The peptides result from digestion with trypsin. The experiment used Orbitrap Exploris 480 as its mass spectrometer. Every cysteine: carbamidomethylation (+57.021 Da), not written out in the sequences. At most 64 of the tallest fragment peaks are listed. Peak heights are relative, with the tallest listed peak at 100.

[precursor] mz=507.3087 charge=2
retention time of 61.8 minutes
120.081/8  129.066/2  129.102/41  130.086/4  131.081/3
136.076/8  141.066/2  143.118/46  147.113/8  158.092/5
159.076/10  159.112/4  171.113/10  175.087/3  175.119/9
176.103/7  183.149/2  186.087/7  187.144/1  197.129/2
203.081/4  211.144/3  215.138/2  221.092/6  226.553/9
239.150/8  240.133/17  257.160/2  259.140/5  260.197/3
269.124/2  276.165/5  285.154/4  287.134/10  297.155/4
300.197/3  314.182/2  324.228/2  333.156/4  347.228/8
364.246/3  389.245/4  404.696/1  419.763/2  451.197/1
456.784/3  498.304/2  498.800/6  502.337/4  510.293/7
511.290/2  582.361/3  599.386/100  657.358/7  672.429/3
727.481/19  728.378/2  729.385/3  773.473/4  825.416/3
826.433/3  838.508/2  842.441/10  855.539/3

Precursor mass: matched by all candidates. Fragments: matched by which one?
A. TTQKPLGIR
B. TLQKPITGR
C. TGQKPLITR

C
Ion matches (b and y): 2 for A, 3 for B and 11 for C.

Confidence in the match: 99%
Peak labels:
  131.081 a2
  141.066 b2-H2O
  158.092 y1-NH3
  159.076 b2
  175.119 y1
  183.149 int. PL-CO
  186.087 int. GQ
  187.144 int. IT-CO
  197.129 int. IT-H2O
  211.144 int. PL
  215.138 int. IT
  257.160 int. QK
  259.140 a3
  269.124 b3-H2O
  276.165 y2
  287.134 b3
  300.197 y5²⁺
  314.182 int. GQK
  324.228 int. PLI
  364.246 y6²⁺
  419.763 y7-NH3²⁺
  456.784 y8²⁺
  498.304 precursor-H2O²⁺
  498.800 precursor-NH3²⁺
  502.337 y4
  582.361 y5-NH3
  599.386 y5
  727.481 y6
  838.508 y7-NH3
  855.539 y7